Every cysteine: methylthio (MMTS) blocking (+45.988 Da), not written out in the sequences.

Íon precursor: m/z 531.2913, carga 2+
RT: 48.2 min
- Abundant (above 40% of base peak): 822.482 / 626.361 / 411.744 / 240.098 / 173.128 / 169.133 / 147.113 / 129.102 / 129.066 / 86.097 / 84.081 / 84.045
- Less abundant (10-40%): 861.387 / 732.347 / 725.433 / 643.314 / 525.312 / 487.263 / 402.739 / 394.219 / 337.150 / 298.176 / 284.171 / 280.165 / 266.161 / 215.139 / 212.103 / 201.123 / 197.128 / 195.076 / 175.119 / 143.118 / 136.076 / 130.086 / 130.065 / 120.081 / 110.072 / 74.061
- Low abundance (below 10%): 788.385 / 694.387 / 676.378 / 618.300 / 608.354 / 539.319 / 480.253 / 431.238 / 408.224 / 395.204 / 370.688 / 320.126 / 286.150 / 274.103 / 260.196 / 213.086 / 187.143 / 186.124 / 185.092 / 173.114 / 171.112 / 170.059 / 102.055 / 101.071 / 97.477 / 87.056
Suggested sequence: (pyro)-QQPVTLQHK
P(correct): 99%
Molecular formula: C47H76N14O14 | Cleavages seen: 6 of 8 | Protein match: Nucleoporin NUP170 (NUP170, P38181) | Taxon: Saccharomyces cerevisiae | Order not shown by the fragments: Q1-Q2, L6-Q7
Assignments: 74.061 = imm(T); 84.045 = a1; 84.081 = imm(K-NH3); 86.097 = imm(L/I); 101.071 = imm(Q); 110.072 = imm(H); 129.102 = y1-H2O; 130.086 = y1-NH3; 147.113 = y1; 169.133 = int PV-CO; 173.128 = int VT-CO; 187.143 = int TL-CO; 197.128 = int PV; 201.123 = int VT; 212.103 = a2; 215.139 = int TL; 240.098 = b2; 266.161 = y2-H2O; 280.165 = int PVT-H2O; 284.171 = y2; 298.176 = int PVT; 320.126 = b3-NH3; 337.150 = b3; 394.219 = y3-H2O; 395.204 = y3-NH3; 402.739 = y7-H2O++; 411.744 = y7++; 480.253 = int TLQH; 525.312 = y4; 539.319 = int PVTLQ; 608.354 = y5-H2O; 626.361 = y5; 676.378 = int PVTLQH; 725.433 = y6; 822.482 = y7

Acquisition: Species: Saccharomyces cerevisiae. The sample: material: whole cell lysate, affinity pulldown eluate; medium: YPD; time: mid-exponential phase. enzyme=trypsin. Measurements were performed with Q Exactive as the instrument.